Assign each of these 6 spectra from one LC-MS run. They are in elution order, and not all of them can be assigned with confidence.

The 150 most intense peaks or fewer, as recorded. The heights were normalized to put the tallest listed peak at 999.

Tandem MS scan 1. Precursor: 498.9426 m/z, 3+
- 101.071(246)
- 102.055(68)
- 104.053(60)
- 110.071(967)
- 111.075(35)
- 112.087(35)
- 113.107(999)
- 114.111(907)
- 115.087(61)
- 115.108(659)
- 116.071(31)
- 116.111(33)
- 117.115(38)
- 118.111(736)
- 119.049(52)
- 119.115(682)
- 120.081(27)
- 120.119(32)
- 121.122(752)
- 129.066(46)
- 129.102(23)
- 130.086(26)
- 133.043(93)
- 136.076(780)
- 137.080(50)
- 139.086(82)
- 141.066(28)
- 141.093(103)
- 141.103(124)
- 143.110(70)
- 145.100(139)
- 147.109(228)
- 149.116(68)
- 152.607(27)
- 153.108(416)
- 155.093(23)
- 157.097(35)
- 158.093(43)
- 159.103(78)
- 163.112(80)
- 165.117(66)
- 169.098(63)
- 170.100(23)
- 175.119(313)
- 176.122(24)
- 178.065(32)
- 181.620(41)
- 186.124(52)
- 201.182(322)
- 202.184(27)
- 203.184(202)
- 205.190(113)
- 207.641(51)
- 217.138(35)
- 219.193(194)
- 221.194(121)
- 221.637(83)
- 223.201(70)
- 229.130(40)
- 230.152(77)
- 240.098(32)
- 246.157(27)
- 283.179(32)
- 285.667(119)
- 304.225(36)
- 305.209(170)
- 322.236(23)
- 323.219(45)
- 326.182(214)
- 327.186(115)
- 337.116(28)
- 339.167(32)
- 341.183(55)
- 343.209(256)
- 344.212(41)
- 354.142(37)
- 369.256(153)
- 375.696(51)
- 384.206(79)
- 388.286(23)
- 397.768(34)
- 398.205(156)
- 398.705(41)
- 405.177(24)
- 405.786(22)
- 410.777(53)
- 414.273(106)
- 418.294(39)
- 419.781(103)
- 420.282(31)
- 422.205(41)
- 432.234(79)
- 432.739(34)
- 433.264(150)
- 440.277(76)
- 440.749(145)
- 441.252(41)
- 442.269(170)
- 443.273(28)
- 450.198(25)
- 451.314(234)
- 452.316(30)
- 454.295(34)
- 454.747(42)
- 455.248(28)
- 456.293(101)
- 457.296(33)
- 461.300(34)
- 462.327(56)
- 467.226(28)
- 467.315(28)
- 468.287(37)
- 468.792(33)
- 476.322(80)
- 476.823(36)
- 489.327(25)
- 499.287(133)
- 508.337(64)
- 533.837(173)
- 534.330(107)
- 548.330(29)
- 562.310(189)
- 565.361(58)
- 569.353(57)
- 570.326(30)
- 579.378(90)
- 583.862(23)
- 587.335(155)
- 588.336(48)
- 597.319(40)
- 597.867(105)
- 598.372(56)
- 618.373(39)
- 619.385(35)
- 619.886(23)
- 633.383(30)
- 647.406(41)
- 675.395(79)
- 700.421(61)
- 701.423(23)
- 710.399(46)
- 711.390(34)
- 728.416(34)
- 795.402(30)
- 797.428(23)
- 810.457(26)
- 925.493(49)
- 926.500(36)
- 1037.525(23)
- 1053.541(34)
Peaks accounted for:
y1 +R 175.119
y2 +A 246.157
y3 +P 343.209
y4 +I 456.293
y5 +M 587.335
y6 +I 700.421
y8 +Q(-17.03)N 925.493
y9 +Q 1053.541
b1 +(+304.21)-H 442.269
b1^2+ 221.637
b2 +Q 570.326
b2^2+ 285.667
b3^2+ +Q(-17.03) 341.183
b4 +N 795.402
b4^2+ 398.205
b5^2+ +I 454.747
y1-17 158.093
y2-17 229.130
y3-17 326.182
y7-17 797.428
a1 414.273
Q(-17.03)NI internal 339.167
QQ(-17.03)N internal 354.142
QQ(-17.03)NI internal 467.226
immonium Q 101.071
immonium M 104.053
immonium H 110.071
immonium R-17 112.087
whole tag 305.209
tag reporter 113.107
tag reporter 114.111
tag reporter 115.108
tag reporter 116.111
tag reporter 117.115
tag reporter 118.111
tag reporter 119.115
tag reporter 120.119
tag reporter 121.122
immonium H isotope 111.075
y1 isotope 176.122
y3 isotope 344.212
b4^2+ isotope 398.705
b1 isotope 443.273
b5^2+ isotope 455.248
y4 isotope 457.296
y5 isotope 588.336
y6 isotope 701.423
y8 isotope 926.500
Putative peptide: (+304.21)-HQQ(-17.03)NIMIPAR
Confidence: 0.65
Other contenders: (+304.21)-HQQN(-17.03)IMIPAR, 0.10; something else, 0.25
The site of the modification is ambiguous.

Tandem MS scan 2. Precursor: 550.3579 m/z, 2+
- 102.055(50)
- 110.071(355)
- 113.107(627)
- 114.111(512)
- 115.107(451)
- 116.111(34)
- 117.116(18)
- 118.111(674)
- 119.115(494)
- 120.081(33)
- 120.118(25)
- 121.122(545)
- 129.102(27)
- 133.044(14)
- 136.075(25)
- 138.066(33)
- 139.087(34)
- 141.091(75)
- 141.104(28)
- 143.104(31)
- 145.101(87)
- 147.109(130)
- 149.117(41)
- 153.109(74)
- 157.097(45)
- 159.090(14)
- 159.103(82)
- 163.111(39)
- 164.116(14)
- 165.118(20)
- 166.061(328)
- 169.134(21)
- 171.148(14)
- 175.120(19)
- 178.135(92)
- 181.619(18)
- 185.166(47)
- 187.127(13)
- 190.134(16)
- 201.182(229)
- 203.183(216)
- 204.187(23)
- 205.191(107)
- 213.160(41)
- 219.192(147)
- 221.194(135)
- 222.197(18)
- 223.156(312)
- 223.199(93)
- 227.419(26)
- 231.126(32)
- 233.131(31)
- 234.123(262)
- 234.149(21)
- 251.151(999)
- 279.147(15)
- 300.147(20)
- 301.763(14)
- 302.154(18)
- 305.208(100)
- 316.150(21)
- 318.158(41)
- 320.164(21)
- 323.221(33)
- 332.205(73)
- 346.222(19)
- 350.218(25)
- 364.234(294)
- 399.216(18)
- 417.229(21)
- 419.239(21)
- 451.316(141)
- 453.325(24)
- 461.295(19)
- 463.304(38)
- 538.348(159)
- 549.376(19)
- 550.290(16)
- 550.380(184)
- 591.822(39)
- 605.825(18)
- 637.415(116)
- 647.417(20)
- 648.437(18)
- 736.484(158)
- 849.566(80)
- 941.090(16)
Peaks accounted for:
y1 +K(+304.21) 451.316
y2 +S 538.348
y3 +V 637.415
y4 +V 736.484
y5 +I 849.566
b2 +LH 251.151
b3 +I 364.234
b4 +V 463.304
b3-18 346.222
a2 223.156
IV-28 internal 185.166
IV internal 213.160
HIV internal 350.218
immonium H 110.071
tag reporter 113.107
tag reporter 114.111
tag reporter 115.107
tag reporter 116.111
tag reporter 117.116
tag reporter 118.111
tag reporter 119.115
tag reporter 120.118
tag reporter 121.122
Putative peptide: LHIVVSK(+304.21)
Confidence: 0.98
PTMs: an iTRAQ 8-plex tag on K7; Theoretical neutral mass: 1098.7068 Da; Intensity explained: 63%

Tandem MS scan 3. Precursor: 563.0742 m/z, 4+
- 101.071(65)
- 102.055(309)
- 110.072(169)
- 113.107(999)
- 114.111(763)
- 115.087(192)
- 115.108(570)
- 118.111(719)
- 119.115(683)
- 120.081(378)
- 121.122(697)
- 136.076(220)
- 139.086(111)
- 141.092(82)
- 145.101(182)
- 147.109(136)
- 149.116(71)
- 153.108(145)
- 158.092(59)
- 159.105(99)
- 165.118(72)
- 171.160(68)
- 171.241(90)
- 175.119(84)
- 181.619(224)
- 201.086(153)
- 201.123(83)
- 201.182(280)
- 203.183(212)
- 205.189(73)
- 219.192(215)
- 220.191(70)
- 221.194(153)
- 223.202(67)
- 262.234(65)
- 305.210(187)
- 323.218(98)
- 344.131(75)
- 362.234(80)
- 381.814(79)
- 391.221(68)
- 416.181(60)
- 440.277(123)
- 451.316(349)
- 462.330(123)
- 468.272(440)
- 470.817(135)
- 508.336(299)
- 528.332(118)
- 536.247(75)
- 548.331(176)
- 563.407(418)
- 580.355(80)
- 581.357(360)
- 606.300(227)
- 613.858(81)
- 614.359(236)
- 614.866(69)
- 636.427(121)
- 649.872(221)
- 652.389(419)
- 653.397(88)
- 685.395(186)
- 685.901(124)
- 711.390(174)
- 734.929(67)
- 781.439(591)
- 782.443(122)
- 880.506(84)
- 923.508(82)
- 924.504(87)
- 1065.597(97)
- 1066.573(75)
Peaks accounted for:
y1 +K(+304.21) 451.316
y3^2+ +D(+57.02)K(+304.21) 528.332
y5^2+ +GD 614.359
y6^2+ +A 649.872
y7^2+ +A 685.395
y8^2+ +V 734.929
b1 +(+304.21)-Y 468.272
b2 +L 581.357
b3 +A 652.389
b4 +E 781.439
b5 +V 880.506
a1 440.277
immonium E 102.055
immonium Y 136.076
whole tag 305.210
tag reporter 113.107
tag reporter 114.111
tag reporter 115.108
tag reporter 118.111
tag reporter 119.115
tag reporter 121.122
y5^2+ isotope 614.866
b3 isotope 653.397
y7^2+ isotope 685.901
b4 isotope 782.443
Putative peptide: (+304.21)-YLAEVAAGDD(+57.02)K(+304.21)K(+304.21)
Confidence: 0.70
Other contenders: something else, 0.30

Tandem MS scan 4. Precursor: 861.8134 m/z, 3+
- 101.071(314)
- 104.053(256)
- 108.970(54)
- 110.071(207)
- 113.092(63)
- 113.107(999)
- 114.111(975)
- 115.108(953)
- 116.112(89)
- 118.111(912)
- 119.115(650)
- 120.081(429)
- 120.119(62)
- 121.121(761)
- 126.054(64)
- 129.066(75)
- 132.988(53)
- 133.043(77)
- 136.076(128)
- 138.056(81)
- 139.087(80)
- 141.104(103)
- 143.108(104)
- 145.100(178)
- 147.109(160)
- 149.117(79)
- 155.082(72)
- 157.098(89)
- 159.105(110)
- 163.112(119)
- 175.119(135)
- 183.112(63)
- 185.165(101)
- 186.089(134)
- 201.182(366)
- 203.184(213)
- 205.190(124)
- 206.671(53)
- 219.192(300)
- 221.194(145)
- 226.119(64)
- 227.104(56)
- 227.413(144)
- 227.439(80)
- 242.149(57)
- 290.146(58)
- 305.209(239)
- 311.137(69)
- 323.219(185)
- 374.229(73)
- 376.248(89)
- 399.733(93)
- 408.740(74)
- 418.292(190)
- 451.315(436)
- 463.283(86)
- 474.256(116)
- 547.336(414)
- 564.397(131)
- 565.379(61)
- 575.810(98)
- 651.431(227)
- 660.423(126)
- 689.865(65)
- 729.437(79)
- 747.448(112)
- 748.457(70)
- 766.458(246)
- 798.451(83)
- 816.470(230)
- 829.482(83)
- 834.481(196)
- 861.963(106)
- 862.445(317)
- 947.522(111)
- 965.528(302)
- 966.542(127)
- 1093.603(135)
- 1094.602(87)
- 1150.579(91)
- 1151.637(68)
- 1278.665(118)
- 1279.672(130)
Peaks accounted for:
y1 +K(+304.21) 451.315
y2 +L 564.397
y3 +S 651.431
y4 +N(+0.98) 766.458
b1 +(+304.21)-L 418.292
b2 +E 547.336
b3 +L 660.423
b4 +S 747.448
b5 +S 834.481
b6 +M 965.528
b7 +Q 1093.603
b8 +G 1150.579
b9 +Q 1278.665
b4-18 729.437
b5-18 816.470
b6-18 947.522
immonium Q 101.071
immonium M 104.053
whole tag 305.209
tag reporter 113.107
tag reporter 114.111
tag reporter 115.108
tag reporter 116.112
tag reporter 118.111
tag reporter 119.115
tag reporter 120.119
tag reporter 121.121
b4 isotope 748.457
b7 isotope 1094.602
b9 isotope 1279.672
Putative peptide: (+304.21)-LELSSMQGQVIQAQN(+0.98)SLK(+304.21)
Confidence: 0.90
PTMs: an iTRAQ 8-plex tag on the N-terminus, deamidation on N15 and an iTRAQ 8-plex tag on K18; Theoretical neutral mass: 2582.4199 Da; Intensity explained: 61%; Source protein: Early endosome antigen 1 (EEA1, A0A452FJ03)

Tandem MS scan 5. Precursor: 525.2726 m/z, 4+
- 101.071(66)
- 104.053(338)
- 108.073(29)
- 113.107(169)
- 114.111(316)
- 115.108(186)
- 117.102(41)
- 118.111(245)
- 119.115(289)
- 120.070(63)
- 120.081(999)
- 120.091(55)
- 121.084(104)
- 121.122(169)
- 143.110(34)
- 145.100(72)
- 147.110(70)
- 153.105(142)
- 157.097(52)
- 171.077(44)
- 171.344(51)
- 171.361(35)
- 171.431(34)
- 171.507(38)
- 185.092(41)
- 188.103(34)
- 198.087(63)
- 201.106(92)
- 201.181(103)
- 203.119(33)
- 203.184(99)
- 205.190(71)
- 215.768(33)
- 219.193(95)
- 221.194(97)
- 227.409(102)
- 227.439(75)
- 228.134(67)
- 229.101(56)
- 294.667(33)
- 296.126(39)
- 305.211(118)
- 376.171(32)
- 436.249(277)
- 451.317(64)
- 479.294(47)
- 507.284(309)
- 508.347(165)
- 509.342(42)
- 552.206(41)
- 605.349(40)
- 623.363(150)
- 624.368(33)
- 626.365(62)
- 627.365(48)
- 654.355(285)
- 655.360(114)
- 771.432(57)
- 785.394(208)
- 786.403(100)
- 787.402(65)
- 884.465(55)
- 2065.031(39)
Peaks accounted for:
y1 +K(+304.21) 451.317
y2 +G 508.347
y3 +D 623.363
b1 +(+304.21)-M 436.249
b2 +A 507.284
b3 +F 654.355
b4 +M 785.394
b5 +V 884.465
y3-18 605.349
a2 479.294
a3 626.365
SP-28 internal 157.097
SP internal 185.092
PM-28 internal 201.106
VQ internal 228.134
PM internal 229.101
immonium Q 101.071
immonium M 104.053
whole tag 305.211
tag reporter 113.107
tag reporter 114.111
tag reporter 115.108
tag reporter 117.102
tag reporter 118.111
tag reporter 119.115
tag reporter 121.122
y3 isotope 624.368
a3 isotope 627.365
b3 isotope 655.360
b4 isotope 786.403
b4 2nd isotope 787.402
Putative peptide: (+304.21)-MAFMVQSPMFDGK(+304.21) selected as M+1
Confidence: 0.95
PTMs: an iTRAQ 8-plex tag on the N-terminus and an iTRAQ 8-plex tag on K13; Theoretical neutral mass: 2096.0718 Da; Intensity explained: 60%

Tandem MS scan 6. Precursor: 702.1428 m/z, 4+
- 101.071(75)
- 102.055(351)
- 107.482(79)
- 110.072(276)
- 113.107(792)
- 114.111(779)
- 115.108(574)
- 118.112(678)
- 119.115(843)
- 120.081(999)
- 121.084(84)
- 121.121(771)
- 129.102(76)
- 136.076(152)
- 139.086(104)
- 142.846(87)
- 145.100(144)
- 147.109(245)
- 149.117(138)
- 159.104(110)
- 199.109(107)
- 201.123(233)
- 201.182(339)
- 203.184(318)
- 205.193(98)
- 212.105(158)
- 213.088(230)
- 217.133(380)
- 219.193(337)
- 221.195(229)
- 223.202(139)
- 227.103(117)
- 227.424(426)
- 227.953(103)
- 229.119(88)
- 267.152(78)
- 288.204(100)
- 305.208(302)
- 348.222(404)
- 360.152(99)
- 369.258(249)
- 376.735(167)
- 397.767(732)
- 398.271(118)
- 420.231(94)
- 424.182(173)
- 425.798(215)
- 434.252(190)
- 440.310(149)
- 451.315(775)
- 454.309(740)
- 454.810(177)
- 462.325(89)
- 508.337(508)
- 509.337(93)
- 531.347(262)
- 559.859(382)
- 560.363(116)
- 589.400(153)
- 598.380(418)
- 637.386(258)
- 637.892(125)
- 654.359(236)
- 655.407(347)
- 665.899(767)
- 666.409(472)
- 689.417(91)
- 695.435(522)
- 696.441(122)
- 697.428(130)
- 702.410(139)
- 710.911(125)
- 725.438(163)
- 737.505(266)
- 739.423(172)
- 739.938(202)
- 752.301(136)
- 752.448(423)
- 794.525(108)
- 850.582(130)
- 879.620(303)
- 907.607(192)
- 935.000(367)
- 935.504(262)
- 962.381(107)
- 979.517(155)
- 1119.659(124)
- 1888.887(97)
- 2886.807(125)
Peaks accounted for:
y1 +K(+304.21) 451.315
y2 +F 598.380
y3 +P 695.435
y3^2+ 348.222
b1 +(+304.21)-K(+304.21) 737.505
b1^2+ 369.258
b2 +I 850.582
b2^2+ 425.798
b4^2+ +PN 531.347
b6^2+ +PD(+57.02) 665.899
b7^2+ +F 739.423
b10^2+ +FED 935.000
FFE internal 424.182
immonium E 102.055
whole tag 305.208
tag reporter 113.107
tag reporter 114.111
tag reporter 115.108
tag reporter 118.112
tag reporter 119.115
tag reporter 121.121
y3 isotope 696.441
b10^2+ isotope 935.504
Putative peptide: (+304.21)-K(+304.21)IPNPD(+57.02)FFEDLEPFK(+304.21)
Confidence: 0.30
Other contenders: (+304.21)-K(+304.21)IPNPDFFED(+57.02)LEPFK(+304.21), 0.20; (+304.21)-K(+304.21)IPNPDFFE(+57.02)DLEPFK(+304.21), 0.15; something else, 0.35
The site of the modification is ambiguous.

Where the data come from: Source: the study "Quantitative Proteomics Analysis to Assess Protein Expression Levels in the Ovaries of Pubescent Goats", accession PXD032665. In terms of species, the sample is from Capra hircus. Ovarian proteins extracted, trypsin digested, iTRAQ labelled and pooled; Easy-nLC 1200 C18 nano-LC (60 min gradient) coupled to Orbitrap Exploris 480, nano-ESI positive, data-dependent acquisition with HCD. Conditions of this sample: strain: Anhui white goat; material: ovary; itraq mix: prepubertal and pubertal ovaries. Proteolysis was carried out with trypsin.